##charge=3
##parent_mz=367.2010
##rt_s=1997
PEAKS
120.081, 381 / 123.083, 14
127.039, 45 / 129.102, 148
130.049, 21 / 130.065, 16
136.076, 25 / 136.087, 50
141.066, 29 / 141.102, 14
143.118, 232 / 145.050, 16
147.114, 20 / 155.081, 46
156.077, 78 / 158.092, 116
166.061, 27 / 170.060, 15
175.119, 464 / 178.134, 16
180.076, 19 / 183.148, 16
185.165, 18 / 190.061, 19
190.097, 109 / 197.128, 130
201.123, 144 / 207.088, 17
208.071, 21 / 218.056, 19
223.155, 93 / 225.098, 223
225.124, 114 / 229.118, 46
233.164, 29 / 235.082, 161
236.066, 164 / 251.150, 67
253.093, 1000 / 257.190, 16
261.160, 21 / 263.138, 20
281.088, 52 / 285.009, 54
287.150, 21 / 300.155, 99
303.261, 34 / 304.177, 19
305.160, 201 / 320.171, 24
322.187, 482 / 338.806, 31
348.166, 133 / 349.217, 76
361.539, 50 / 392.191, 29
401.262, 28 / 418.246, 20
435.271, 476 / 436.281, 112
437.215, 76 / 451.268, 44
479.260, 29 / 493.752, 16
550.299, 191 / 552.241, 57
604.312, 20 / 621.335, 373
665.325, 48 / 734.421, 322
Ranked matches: {"IDHIADIFR": "weak, 60%", "IDHLADLFR": "very weak, 20%", "IDHLADIFR": "very weak, 20%"}
Leucine and isoleucine cannot be told apart here.
Measured neutral mass: 1098.581 Da
Ions assigned (best match):
120.081: F immonium
158.092: y1-NH3
175.119: y1
201.123: a2
223.155: internal HI-CO
225.098: internal DH-CO
229.118: b2
233.164: internal IF-CO
251.150: internal HI
253.093: internal DH
261.160: internal IF
300.155: internal IAD
304.177: y2-H2O
305.160: y2-NH3
322.187: y2
348.166: b3-H2O
418.246: y3-NH3
435.271: y3
437.215: internal DHIA
451.268: a4
479.260: b4
493.752: y8²⁺
550.299: b5
604.312: y5-NH3
621.335: y5
665.325: b6
734.421: y6

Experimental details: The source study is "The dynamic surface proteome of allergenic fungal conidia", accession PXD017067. Proteins were subjected to digestion with trypsin. Spectrometer: Q Exactive.